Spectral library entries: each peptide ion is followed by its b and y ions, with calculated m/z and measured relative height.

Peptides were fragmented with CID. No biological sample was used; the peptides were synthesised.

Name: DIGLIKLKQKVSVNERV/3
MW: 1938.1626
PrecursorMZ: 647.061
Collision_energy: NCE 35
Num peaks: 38
202.119 2 y(3)++
229.118 7 b(2)
259.140 1 y(4)++
274.187 2 y(2)
286.140 15 b(3)
352.190 1 y(6)++
399.224 14 b(4)
403.230 1 y(3)
441.295 3 b(8)++
465.772 6 y(8)++
505.324 12 b(9)++
512.308 14 b(5)
517.273 11 y(4)
529.801 8 y(9)++
569.371 38 b(10)++
593.849 12 y(10)++
616.341 18 y(5)
618.906 28 b(11)++
650.391 1 y(11)++
662.422 8 b(12)++
703.373 78 y(6)
711.956 5 b(13)++
714.438 40 y(12)++
753.487 7 b(7)
768.977 2 b(14)++
770.980 64 y(13)++
802.442 47 y(7)
827.522 9 y(14)++
833.499 5 b(15)++
856.033 100 y(15)++
881.582 7 b(8)
911.549 2 b(16)++
912.575 2 y(16)++
930.537 9 y(8)
1009.640 6 b(9)
1058.595 3 y(9)
1186.690 1 y(10)
1299.774 1 y(11)

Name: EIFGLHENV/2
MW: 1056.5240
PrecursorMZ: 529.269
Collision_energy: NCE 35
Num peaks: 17
232.129 2 y(2)
243.134 8 b(2)
361.172 2 y(3)
390.202 4 b(3)
408.206 46 y(7)++
447.224 1 b(4)
464.748 1 y(8)++
470.730 100 b(8)++
498.231 36 y(4)
560.308 2 b(5)
611.315 4 y(5)
668.336 27 y(6)
697.367 1 b(6)
815.405 29 y(7)
826.409 3 b(7)
928.489 1 y(8)
940.452 11 b(8)

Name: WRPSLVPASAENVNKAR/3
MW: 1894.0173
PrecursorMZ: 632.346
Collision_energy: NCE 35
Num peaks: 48
244.651 1 y(4)++
246.156 4 y(2)
264.140 1 b(4)++
294.185 1 y(5)++
320.682 1 b(5)++
343.188 11 b(2)
351.206 11 y(6)++
370.216 7 b(6)++
374.251 4 y(3)
415.728 3 y(7)++
418.742 11 b(7)++
440.240 3 b(3)
451.246 5 y(8)++
454.261 3 b(8)++
488.294 27 y(4)
494.762 23 y(9)++
497.777 5 b(9)++
527.273 2 b(4)
530.281 4 y(10)++
533.296 4 b(10)++
578.807 58 y(11)++
587.362 12 y(5)
597.817 5 b(11)++
640.357 14 b(5)
654.838 5 b(12)++
701.405 26 y(6)
704.373 6 b(13)++
728.399 1 y(14)++
739.425 100 b(6)
761.394 2 b(14)++
776.926 42 y(15)++
825.442 4 b(15)++
830.448 23 y(7)
836.478 3 b(7)
854.976 1 y(16)++
860.960 9 b(16)++
901.485 11 y(8)
907.515 11 b(8)
988.517 16 y(9)
994.547 4 b(9)
1059.554 5 y(10)
1065.584 5 b(10)
1156.607 19 y(11)
1194.627 5 b(11)
1255.675 1 y(12)
1308.670 1 b(12)
1368.759 1 y(13)
1407.738 1 b(13)

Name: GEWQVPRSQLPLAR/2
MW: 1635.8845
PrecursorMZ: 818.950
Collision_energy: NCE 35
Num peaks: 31
246.156 1 y(2)
359.240 1 y(3)
373.151 2 b(3)
427.219 1 b(7)++
456.293 6 y(4)
501.209 2 b(4)
519.314 5 y(9)++
569.377 6 y(5)
591.307 1 b(10)++
600.278 2 b(5)
632.878 2 y(11)++
639.833 1 b(11)++
696.375 1 b(12)++
697.330 1 b(6)
697.436 1 y(6)
725.917 100 y(12)++
731.894 1 b(13)++
784.468 6 y(7)
790.439 1 y(13)++
853.432 2 b(7)
940.464 1 b(8)
940.569 1 y(8)
1037.621 2 y(9)
1068.522 3 b(9)
1136.690 1 y(10)
1181.606 9 b(10)
1264.748 1 y(11)
1278.659 1 b(11)
1391.743 1 b(12)
1462.780 8 b(13)
1579.870 1 y(13)

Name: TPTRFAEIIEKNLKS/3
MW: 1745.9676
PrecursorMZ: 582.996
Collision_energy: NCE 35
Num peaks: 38
174.118 1 y(3)++
199.108 9 b(2)
231.140 1 y(4)++
234.145 7 y(2)
295.187 5 y(5)++
300.155 2 b(3)
302.166 3 b(5)++
337.685 21 b(6)++
347.229 10 y(3)
402.206 26 b(7)++
416.250 23 y(7)++
456.257 8 b(4)
458.748 40 b(8)++
461.272 20 y(4)
472.792 36 y(8)++
515.290 23 b(9)++
537.314 16 y(9)++
589.367 9 y(5)
603.325 6 b(5)
643.859 9 b(11)++
646.366 5 y(11)++
674.362 15 b(6)
700.880 25 b(12)++
718.409 56 y(6)
724.417 5 y(12)++
757.422 46 b(13)++
774.941 11 y(13)++
803.405 100 b(7)
821.470 48 b(14)++
823.467 9 y(14)++
831.493 33 y(7)
916.489 78 b(8)
944.578 6 y(8)
1029.573 21 b(9)
1073.620 1 y(9)
1144.657 1 y(10)
1158.615 11 b(10)
1286.710 1 b(11)

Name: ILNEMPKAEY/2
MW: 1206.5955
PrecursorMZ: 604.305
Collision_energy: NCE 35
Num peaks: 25
182.081 12 y(1)
227.175 23 b(2)
304.158 1 y(5)++
311.124 3 y(2)
341.218 13 b(3)
369.678 1 y(6)++
382.161 2 y(3)
413.728 1 b(7)++
434.199 1 y(7)++
449.247 1 b(8)++
470.261 23 b(4)
491.221 23 y(8)++
510.256 9 y(4)
513.768 34 b(9)++
547.763 10 y(9)++
601.301 1 b(5)
607.309 6 y(5)
698.354 2 b(6)
738.349 55 y(6)
826.449 3 b(7)
867.392 24 y(7)
897.486 12 b(8)
981.435 100 y(8)
1026.529 58 b(9)
1094.519 6 y(9)

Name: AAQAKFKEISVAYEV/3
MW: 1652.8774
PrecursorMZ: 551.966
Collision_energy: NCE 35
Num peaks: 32
247.129 2 y(2)
271.140 1 b(3)
309.174 1 b(6)++
342.177 1 b(4)
373.221 1 b(7)++
410.192 3 y(3)
437.743 1 b(8)++
470.272 6 b(5)
481.229 3 y(4)
494.285 6 b(9)++
519.279 1 y(9)++
537.801 1 b(10)++
580.298 1 y(5)
587.335 5 b(11)++
592.814 1 y(10)++
617.341 1 b(6)
622.854 13 b(12)++
656.861 1 y(11)++
667.330 1 y(6)
692.380 1 y(12)++
704.385 40 b(13)++
745.436 1 b(7)
756.409 4 y(13)++
768.906 100 b(14)++
780.414 1 y(7)
791.927 1 y(14)++
874.478 1 b(8)
909.456 1 y(8)
987.562 1 b(9)
1037.551 1 y(9)
1173.663 1 b(11)
1244.700 1 b(12)

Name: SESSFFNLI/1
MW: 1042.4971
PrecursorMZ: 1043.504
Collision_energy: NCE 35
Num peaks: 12
304.114 1 b(3)
359.229 1 y(3)
391.146 1 b(4)
506.297 9 y(4)
538.214 3 b(5)
653.366 4 y(5)
685.283 8 b(6)
740.398 3 y(6)
799.326 10 b(7)
827.430 6 y(7)
912.410 100 b(8)
956.472 1 y(8)